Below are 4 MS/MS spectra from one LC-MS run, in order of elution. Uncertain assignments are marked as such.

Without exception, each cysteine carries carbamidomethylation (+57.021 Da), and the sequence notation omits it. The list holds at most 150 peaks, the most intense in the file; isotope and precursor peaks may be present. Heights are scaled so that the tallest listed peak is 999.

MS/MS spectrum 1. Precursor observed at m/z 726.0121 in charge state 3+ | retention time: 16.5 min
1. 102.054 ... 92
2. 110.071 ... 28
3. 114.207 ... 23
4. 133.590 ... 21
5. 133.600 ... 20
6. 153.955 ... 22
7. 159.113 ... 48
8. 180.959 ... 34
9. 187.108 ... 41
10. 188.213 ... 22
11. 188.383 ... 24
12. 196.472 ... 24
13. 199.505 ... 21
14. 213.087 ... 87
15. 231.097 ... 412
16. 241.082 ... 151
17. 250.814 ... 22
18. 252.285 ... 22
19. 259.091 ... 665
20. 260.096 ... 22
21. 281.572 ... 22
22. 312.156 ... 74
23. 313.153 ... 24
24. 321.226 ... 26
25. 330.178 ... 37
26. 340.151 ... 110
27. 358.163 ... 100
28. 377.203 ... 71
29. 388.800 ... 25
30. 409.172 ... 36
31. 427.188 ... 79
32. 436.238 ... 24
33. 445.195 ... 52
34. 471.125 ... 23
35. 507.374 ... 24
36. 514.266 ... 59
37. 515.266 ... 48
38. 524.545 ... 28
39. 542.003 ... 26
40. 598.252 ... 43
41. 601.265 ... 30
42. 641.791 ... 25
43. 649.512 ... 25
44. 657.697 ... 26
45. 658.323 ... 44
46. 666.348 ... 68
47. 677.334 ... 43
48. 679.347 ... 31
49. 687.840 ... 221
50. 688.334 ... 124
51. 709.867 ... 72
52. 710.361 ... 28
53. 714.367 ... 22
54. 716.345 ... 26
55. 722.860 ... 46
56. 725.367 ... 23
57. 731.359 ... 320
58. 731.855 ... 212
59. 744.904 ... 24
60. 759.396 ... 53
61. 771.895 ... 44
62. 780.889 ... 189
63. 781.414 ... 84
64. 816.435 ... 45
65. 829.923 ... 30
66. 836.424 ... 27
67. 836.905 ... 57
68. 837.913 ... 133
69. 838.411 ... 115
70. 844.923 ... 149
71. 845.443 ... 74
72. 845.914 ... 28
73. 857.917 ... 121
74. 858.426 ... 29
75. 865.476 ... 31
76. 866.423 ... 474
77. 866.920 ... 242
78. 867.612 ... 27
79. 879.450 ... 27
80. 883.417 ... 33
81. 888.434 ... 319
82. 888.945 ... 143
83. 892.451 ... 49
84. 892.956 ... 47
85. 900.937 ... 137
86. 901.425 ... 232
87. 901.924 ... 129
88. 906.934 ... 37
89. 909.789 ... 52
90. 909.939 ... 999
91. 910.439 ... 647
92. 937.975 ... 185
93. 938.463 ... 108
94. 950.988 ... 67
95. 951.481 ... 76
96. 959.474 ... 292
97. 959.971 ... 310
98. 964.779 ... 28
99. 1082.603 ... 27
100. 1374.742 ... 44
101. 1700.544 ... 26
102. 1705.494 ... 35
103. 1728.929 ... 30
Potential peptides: {"EEVSGNVSPGTRR[Deamidated]EYHTEK": "65%", "EEVSGNVSPGTR[Deamidated]REYHTEK": "35%"}
The doubt is over which residue is modified.
Source protein: Fibrinogen alpha chain (FGA, P02671); Precursor neutral mass: 2175.014 Da
Peak labels, taking the likeliest candidate: 377.20 is y3, 514.27 is y4, 677.33 is y5, 687.84 is y11++, 731.36 is y12++, 780.89 is y13++, 837.91 is y14++, 866.42 is y15++, 909.94 is y16++, 959.47 is y17++, 259.09 is b2, 358.16 is b3, 445.20 is b4, 771.90 is y13-H2O++, 857.92 is y15-NH3++, 900.94 is y16-H2O++, 901.43 is y16-NH3++, 241.08 is b2-H2O, 340.15 is b3-H2O, 427.19 is b4-H2O, 598.25 is b6-H2O, 102.05 is a1, 231.10 is a2, 159.11 is internal-VS-CO, 187.11 is internal-VS, 110.07 is imm. H, 260.10 is b2 13C, 731.86 is y12++ 13C, 838.41 is y14++ 13C, 858.43 is y15-NH3++ 13C, 866.92 is y15++ 13C, 901.92 is y16-NH3++ 13C, 910.44 is y16++ 13C, 959.97 is y17++ 13C

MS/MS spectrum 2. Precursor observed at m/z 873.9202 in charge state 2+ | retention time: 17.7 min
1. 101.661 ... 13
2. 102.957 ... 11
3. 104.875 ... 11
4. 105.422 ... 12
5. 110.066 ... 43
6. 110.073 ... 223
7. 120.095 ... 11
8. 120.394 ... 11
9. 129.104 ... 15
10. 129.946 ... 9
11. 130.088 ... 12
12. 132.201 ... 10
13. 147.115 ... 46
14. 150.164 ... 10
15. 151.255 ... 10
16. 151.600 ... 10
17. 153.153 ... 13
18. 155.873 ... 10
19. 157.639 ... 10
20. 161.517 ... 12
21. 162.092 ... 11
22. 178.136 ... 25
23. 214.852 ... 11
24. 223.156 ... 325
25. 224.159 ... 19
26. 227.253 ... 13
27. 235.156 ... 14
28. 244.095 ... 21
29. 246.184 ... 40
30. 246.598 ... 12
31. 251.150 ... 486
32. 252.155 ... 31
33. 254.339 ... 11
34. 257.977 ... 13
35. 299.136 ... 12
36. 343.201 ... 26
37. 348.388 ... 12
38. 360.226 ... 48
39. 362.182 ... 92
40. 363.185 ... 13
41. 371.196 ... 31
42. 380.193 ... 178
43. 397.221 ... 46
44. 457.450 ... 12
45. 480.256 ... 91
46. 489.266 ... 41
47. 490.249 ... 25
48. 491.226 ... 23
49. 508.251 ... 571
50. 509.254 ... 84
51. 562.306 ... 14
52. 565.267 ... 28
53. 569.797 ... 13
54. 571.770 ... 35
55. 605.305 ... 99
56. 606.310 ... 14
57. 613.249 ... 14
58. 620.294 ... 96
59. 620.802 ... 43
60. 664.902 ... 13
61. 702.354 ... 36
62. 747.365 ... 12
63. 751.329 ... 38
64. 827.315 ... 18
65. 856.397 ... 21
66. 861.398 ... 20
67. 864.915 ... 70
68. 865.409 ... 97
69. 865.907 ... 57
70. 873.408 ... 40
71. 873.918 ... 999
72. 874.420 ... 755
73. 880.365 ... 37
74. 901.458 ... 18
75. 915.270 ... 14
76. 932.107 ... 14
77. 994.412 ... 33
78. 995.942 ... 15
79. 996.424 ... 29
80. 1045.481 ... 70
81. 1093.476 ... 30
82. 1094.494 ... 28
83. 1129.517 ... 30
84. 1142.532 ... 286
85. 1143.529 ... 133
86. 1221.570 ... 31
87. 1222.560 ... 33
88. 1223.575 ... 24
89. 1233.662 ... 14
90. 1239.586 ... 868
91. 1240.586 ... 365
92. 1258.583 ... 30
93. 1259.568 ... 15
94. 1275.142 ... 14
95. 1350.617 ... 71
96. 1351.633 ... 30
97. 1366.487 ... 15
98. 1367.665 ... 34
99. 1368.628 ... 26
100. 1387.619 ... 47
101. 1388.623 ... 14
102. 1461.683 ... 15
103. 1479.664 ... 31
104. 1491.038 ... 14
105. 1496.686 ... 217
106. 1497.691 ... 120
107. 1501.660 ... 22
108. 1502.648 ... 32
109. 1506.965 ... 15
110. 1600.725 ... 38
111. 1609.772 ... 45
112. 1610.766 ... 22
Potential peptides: {"HLEQPPPSNEEENVK": "99%"}
Explained intensity: 88%; Bond coverage: 12 of 14; Source protein: Aquaporin-3 (AQP3, Q92482); Precursor neutral mass: 1745.826 Da
Peak labels: 147.12 is y1, 246.18 is y2, 360.23 is y3, 489.27 is y4, 861.40 is y7, 1045.48 is y9, 1142.53 is y10, 571.77 is y10++, 1239.59 is y11, 620.29 is y11++, 1496.69 is y13, 1609.77 is y14, 251.15 is b2, 380.19 is b3, 508.25 is b4, 605.31 is b5, 702.35 is b6, 1129.52 is b10, 565.27 is b10++, 1258.58 is b11, 1387.62 is b12, 1501.66 is b13, 751.33 is b13++, 1600.73 is b14, 129.10 is y1-H2O, 130.09 is y1-NH3, 343.20 is y3-NH3, 1221.57 is y11-H2O, 1222.56 is y11-NH3, 1350.62 is y12-NH3, 1479.66 is y13-NH3, 362.18 is b3-H2O, 491.23 is b4-NH3, 223.16 is a2, 480.26 is a4, 864.92 is precursor-H2O++, 865.41 is precursor-NH3++, 873.92 is precursor++, 244.10 is internal-NE, 299.14 is internal-PSN, 110.07 is imm. H, 224.16 is a2 13C, 252.16 is b2 13C, 363.19 is b3-H2O 13C, 509.25 is b4 13C, 606.31 is b5 13C, 620.80 is y11++ 13C, 865.91 is precursor-NH3++ 13C, 874.42 is precursor++ 13C, 1143.53 is y10 13C, 1240.59 is y11 13C, 1351.63 is y12-NH3 13C, 1388.62 is b12 13C, 1497.69 is y13 13C, 1610.77 is y14 13C

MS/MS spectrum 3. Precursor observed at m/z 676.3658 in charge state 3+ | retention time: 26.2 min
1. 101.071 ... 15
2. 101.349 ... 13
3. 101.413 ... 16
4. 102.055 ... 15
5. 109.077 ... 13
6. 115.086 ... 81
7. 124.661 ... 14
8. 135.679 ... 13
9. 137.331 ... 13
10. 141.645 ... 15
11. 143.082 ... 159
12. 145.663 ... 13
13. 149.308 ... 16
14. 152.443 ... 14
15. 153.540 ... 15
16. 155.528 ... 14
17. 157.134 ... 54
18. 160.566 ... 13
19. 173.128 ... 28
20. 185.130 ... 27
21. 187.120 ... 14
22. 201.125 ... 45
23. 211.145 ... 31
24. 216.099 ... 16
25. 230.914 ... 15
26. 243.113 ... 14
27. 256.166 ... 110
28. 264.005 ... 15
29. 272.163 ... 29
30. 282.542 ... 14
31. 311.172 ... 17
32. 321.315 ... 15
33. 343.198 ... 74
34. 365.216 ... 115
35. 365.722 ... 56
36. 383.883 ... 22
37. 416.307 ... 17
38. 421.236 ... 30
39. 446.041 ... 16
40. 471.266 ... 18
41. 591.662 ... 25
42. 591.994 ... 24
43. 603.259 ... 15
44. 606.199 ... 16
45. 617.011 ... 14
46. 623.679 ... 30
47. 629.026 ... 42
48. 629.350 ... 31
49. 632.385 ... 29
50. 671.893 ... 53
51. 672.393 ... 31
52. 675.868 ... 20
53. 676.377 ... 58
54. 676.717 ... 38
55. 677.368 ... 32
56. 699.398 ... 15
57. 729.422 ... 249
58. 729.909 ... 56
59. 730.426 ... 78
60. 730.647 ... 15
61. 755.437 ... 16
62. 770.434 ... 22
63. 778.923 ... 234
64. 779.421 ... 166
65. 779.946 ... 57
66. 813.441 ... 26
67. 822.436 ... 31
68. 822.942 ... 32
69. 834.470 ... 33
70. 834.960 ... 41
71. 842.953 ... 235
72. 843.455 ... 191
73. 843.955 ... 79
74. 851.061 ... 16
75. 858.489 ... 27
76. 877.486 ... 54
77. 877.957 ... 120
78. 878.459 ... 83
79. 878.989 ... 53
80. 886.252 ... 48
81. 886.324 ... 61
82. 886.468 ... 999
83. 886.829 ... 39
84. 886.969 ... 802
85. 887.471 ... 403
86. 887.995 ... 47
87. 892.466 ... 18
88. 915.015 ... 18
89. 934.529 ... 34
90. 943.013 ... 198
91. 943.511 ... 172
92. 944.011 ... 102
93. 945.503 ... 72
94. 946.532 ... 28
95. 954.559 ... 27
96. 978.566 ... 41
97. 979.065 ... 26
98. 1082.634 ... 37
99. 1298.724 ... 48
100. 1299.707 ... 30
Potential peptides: {"AAISQVDRLQSEPESIRK": "90%"}
Explained intensity: 72%; Bond coverage: 6 of 17; Source protein: Clathrin light chain A (CLTA, P09496); Precursor neutral mass: 2026.076 Da
Peak labels: 729.42 is y6, 365.22 is y6++, 945.50 is y8, 778.92 is y13++, 842.95 is y14++, 886.47 is y15++, 943.01 is y16++, 143.08 is b2, 256.17 is b3, 343.20 is b4, 877.96 is y15-NH3++, 115.09 is a2, 157.13 is internal-AI-CO, 173.13 is internal-IS-CO, 185.13 is internal-AI, 201.13 is internal-IS, 216.10 is internal-SQ, 272.16 is internal-AIS, 101.07 is imm. Q, 102.06 is imm. E, 730.43 is y6 13C, 779.42 is y13++ 13C, 843.46 is y14++ 13C, 843.96 is y14++ 13C2, 878.46 is y15-NH3++ 13C, 886.97 is y15++ 13C, 887.47 is y15++ 13C2, 943.51 is y16++ 13C, 944.01 is y16++ 13C2

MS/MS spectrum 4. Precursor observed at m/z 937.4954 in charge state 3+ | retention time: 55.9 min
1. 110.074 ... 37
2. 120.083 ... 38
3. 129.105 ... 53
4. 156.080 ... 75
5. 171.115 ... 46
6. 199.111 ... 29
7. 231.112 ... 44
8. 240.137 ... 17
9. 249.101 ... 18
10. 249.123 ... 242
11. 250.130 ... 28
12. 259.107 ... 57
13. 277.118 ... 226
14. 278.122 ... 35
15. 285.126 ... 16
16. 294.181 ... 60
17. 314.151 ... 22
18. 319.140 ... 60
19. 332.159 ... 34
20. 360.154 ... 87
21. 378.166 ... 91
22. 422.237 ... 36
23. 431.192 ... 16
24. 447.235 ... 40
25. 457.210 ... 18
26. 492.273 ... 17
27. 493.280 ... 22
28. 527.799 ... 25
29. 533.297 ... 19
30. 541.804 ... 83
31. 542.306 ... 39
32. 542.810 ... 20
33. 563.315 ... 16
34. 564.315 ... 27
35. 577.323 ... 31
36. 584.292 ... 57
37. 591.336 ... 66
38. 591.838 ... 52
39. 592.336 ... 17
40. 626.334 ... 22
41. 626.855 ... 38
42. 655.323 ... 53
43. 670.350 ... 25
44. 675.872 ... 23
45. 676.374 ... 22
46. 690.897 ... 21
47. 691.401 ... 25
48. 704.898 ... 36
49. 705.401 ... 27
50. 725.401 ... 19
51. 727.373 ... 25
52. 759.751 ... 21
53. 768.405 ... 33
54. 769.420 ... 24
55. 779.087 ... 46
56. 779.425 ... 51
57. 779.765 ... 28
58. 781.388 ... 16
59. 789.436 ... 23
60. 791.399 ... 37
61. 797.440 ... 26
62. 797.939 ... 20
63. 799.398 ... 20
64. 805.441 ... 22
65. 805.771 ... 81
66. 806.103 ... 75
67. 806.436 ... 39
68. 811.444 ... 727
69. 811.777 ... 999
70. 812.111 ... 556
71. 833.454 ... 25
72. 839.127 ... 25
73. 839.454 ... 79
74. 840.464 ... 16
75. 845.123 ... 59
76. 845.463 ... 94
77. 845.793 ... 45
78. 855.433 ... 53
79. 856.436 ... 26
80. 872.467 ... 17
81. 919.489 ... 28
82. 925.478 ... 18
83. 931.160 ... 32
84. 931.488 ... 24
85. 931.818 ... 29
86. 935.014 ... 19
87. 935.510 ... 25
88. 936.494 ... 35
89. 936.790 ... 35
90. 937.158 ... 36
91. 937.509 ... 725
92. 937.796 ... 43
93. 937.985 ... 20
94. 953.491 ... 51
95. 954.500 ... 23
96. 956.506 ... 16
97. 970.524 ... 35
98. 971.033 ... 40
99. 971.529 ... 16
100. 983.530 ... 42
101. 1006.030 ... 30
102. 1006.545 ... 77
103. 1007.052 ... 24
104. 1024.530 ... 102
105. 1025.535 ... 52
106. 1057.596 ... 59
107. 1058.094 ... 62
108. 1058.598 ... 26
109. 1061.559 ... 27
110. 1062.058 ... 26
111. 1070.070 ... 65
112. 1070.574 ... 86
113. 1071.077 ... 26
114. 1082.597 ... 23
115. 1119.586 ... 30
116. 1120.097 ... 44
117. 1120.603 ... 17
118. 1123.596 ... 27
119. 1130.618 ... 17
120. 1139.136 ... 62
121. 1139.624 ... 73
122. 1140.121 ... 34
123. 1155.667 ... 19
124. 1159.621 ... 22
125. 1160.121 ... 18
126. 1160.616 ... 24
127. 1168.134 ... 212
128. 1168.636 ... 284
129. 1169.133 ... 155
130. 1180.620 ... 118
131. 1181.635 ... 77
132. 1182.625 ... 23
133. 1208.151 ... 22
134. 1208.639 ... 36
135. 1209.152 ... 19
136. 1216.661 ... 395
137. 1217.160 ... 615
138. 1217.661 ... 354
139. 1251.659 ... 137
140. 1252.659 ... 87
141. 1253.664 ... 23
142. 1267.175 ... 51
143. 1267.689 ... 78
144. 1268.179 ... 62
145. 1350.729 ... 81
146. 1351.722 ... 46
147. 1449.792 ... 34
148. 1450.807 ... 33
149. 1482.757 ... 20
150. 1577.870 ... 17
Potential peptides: {"EFTPPVQAAYQKVVAGVANALAHKYH selected as M+1": "90%"}
Explained intensity: 69%; Bond coverage: 22 of 25; Source protein: Hemoglobin subunit beta (HBB, P68871); Precursor neutral mass: 2809.464 Da (M+1 peak)
Peak labels: 156.08 is y1, 319.14 is y2, 447.24 is y3, 584.29 is y4, 655.32 is y5, 768.41 is y6, 839.45 is y7, 953.49 is y8, 1024.53 is y9, 1123.60 is y10, 1180.62 is y11, 1251.66 is y12, 626.33 is y12++, 1350.73 is y13, 675.87 is y13++, 1449.79 is y14, 725.40 is y14++, 1577.87 is y15, 789.44 is y15++, 935.01 is y17++, 970.52 is y18++, 1006.03 is y19++, 1070.07 is y20++, 1168.13 is y22++, 1216.66 is y23++, 811.44 is y23+++, 1267.18 is y24++, 845.12 is y24+++, 277.12 is b2, 378.17 is b3, 799.40 is b7, 1061.56 is y20-NH3++, 1159.62 is y22-NH3++, 259.11 is b2-H2O, 360.15 is b3-H2O, 457.21 is b4-H2O, 781.39 is b7-H2O, 249.12 is a2, 931.16 is precursor-H2O+++, 937.16 is precursor+++, 294.18 is internal-PPV, 422.24 is internal-PPVQ, 493.28 is internal-PPVQA, 564.32 is internal-PPVQAA, 110.07 is imm. H, 120.08 is imm. F, 278.12 is b2 13C, 676.37 is y13++ 13C, 811.78 is y23+++ 13C, 812.11 is y23+++ 13C2, 840.46 is y7 13C, 845.46 is y24+++ 13C, 845.79 is y24+++ 13C2, 931.49 is precursor-H2O+++ 13C, 931.82 is precursor-H2O+++ 13C2, 935.51 is y17++ 13C, 954.50 is y8 13C, 971.03 is y18++ 13C, 971.53 is y18++ 13C2, 1025.54 is y9 13C, 1062.06 is y20-NH3++ 13C, 1070.57 is y20++ 13C, 1071.08 is y20++ 13C2, 1160.12 is y22-NH3++ 13C, 1160.62 is y22-NH3++ 13C2, 1168.64 is y22++ 13C, 1169.13 is y22++ 13C2, 1217.16 is y23++ 13C, 1217.66 is y23++ 13C2, 1252.66 is y12 13C, 1253.66 is y12 13C2, 1351.72 is y13 13C, 1450.81 is y14 13C

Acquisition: Source organism: Homo sapiens. The data were collected using HCD fragmentation.